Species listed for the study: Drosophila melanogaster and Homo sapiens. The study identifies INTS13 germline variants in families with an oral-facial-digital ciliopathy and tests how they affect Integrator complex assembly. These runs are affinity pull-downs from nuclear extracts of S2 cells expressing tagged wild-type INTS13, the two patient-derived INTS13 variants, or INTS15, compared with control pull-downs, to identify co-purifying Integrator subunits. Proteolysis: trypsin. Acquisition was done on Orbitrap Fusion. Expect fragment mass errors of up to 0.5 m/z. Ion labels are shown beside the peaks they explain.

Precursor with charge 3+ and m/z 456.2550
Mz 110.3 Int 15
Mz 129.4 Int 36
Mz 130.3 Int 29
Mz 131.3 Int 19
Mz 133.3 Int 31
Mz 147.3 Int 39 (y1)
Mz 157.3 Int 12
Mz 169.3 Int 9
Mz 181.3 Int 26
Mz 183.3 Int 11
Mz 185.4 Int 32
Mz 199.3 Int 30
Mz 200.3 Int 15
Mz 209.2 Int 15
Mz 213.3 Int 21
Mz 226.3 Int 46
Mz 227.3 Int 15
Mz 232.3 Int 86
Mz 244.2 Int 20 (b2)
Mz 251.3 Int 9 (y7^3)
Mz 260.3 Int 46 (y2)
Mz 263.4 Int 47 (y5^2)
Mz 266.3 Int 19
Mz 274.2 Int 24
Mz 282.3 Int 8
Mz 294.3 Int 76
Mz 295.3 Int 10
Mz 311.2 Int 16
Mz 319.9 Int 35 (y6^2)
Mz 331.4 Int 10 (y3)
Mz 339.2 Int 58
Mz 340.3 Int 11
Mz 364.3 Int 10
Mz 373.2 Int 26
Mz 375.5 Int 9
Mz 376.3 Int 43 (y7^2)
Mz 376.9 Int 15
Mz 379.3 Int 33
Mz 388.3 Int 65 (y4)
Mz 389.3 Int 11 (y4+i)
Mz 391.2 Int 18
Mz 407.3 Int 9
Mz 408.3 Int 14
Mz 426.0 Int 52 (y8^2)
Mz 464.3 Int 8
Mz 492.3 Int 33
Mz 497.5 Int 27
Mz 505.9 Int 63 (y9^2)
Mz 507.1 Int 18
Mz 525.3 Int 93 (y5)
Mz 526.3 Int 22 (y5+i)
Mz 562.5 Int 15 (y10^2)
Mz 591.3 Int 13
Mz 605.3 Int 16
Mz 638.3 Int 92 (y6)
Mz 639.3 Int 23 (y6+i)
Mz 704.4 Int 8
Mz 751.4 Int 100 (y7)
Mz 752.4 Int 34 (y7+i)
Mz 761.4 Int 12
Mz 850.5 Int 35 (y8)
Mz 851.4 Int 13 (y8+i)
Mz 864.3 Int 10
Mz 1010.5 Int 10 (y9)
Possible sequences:
- ENLC[+57.0215]VLLHGALK	very strong
Modified residues: carbamidomethylation on C4; Elemental formula: C60H103N17O17S; Calculated mass: 1365.7439 Da; Explained intensity: 48%; Source protein: Integrator complex subunit 14 (IntS14, Q9VPY0); Location: 377-388; Species: Drosophila melanogaster; Precursor neutral mass: 1365.743 Da